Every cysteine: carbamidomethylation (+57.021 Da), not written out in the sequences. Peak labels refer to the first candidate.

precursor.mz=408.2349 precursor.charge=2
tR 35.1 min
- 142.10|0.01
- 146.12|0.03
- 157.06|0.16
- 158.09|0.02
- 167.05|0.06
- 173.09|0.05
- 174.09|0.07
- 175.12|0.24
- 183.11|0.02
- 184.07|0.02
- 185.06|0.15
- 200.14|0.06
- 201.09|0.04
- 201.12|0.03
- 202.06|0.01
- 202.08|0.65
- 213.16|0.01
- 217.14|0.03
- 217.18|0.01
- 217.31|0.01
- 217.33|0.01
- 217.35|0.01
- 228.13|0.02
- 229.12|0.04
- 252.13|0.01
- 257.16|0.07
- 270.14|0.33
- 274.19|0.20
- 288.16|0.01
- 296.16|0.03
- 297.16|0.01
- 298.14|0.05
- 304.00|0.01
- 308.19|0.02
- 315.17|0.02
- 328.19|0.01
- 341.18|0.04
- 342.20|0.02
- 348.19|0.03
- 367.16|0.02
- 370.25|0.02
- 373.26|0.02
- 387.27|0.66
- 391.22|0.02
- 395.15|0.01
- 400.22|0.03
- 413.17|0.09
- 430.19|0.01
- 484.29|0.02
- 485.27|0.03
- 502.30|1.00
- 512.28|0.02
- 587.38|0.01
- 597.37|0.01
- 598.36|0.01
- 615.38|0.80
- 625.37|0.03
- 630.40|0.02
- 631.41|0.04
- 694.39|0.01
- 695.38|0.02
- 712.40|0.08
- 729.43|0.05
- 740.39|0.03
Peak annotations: 158.09 [y1-NH3], 173.09 [a2], 175.12 [y1], 201.09 [b2], 201.12 [int EV-CO], 229.12 [int EV], 257.16 [y2-NH3], 274.19 [y2], 296.16 [b3-H2O], 308.19 [y5^2+], 328.19 [int EVV], 342.20 [int LEV], 373.26 [y3], 484.29 [y4-H2O], 485.27 [y4-NH3], 502.30 [y4], 597.37 [y5-H2O], 598.36 [y5-NH3], 615.38 [y5]
ID: AELEVVR (confidence 99%)
Modified residues: none | Molecular formula: C35H62N10O12 | Theoretical neutral mass: 814.4549 Da | Intensity explained: 47% | Backbone bonds with an ion: 5 of 6 | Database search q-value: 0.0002 | Source protein: Target of Myb protein 1 isoform 1 (tom1, A0A0R4IY33) | Protein positions: 208-214 | Protein's organism: Danio rerio | Precursor neutral mass: 814.455 Da

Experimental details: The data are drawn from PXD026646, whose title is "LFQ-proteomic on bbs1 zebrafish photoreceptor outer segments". Species sampled: Danio rerio. Recorded for this sample: material: photoreceptor outer segments (retina); genotype: bbs1 knockout; time: adult, 5 months; extract: sucrose gradient enriched outer segments. The proteins had been digested by trypsin. Fragmentation by HCD; spectra measured on Q Exactive HF.